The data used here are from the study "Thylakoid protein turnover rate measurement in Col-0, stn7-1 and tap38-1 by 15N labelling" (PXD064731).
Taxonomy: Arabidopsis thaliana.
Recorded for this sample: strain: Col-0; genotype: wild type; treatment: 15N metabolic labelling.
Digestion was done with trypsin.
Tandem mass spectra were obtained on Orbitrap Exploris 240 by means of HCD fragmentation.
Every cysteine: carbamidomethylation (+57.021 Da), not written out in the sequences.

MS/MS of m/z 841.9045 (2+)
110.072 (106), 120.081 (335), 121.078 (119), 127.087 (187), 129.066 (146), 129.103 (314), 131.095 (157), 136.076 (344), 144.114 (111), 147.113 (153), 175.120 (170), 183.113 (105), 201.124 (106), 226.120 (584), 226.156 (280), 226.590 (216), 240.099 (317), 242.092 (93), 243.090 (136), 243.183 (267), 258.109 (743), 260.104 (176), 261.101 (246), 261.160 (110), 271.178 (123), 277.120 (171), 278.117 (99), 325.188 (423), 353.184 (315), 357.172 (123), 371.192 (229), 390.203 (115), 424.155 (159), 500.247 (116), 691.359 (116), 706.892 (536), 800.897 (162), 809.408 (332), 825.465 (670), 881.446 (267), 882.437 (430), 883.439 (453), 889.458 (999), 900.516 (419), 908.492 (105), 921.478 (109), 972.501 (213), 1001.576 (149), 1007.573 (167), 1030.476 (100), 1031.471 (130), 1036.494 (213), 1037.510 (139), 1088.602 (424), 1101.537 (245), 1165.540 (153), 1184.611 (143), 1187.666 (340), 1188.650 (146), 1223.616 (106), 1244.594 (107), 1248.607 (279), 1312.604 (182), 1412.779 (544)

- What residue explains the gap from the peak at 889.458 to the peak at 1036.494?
  The gap equals 147.036 and corresponds to methionine (M) with oxidation, which has a residue mass of 147.035.

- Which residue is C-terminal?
  Residue: arginine (R).

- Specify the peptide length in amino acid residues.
  It has 15 residues.

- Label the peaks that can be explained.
  889.458 is y9 | 258.109 is b2 | 825.465 is y9-CH4SO | 120.081 is immonium F | 240.099 is b2-H2O | 353.184 is b3-H2O | 1248.607 is y12-CH4SO | 1101.537 is y11-CH4SO | 371.192 is b3 | 1036.494 is y10 | 972.501 is y10-CH4SO | 1312.604 is y12 | 175.120 is y1 | 424.155 is int. FEM(+15.99) | 1165.540 is y11 | 691.359 is y7 | 500.247 is b4-H2O | 390.203 is int. IFE

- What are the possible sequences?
  EQIFEM(+15.99)PTGGAAIM(+15.99)R
Estimated confidence: confident

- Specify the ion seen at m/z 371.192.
  The m/z 371.192 peak is b3, meaning the first 3 residues (EQI), charge 1+.

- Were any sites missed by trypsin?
  It has none.